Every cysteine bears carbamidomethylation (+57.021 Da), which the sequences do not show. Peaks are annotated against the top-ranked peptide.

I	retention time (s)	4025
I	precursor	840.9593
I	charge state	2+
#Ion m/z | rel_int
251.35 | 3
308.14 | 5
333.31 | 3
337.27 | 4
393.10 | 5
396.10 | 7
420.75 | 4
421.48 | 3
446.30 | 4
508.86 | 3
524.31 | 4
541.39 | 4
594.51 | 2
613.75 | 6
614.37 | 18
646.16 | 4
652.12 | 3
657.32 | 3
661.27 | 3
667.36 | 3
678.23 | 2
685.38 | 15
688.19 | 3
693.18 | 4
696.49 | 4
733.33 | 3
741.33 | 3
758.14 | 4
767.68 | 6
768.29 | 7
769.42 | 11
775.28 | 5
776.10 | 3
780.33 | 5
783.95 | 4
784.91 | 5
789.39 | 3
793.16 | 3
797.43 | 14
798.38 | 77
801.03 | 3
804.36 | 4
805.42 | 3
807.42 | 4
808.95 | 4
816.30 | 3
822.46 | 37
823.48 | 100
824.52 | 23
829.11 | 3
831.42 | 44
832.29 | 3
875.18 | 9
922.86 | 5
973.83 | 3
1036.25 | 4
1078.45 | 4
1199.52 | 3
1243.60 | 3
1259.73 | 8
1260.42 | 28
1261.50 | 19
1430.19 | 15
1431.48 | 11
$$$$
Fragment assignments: a(4) 393.10, y(6) 646.16, y(7)-H2O 741.33, b(7) 775.28, b(7) isotope 776.10, y(11)-NH3 1243.60, y(11) 1260.42, y(11) isotope 1261.50
Call: LHGLPEQFLYGTATK(+6), 35%
Measured neutral mass: 1679.904 Da

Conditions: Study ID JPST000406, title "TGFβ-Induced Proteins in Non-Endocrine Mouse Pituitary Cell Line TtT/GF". Material from Mus musculus was analysed. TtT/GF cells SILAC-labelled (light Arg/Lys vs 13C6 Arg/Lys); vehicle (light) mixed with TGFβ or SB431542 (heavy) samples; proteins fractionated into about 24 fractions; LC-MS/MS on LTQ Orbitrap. The sample: strain: TtT/GF; material: cultured cells; silac mix: vehicle (light) and SB431542 TGFβ receptor I inhibitor (heavy); fraction: fraction 15. Proteins were cut into peptides with trypsin. These spectra were measured on LTQ Orbitrap. Fragment m/z values are accurate only to about 0.5.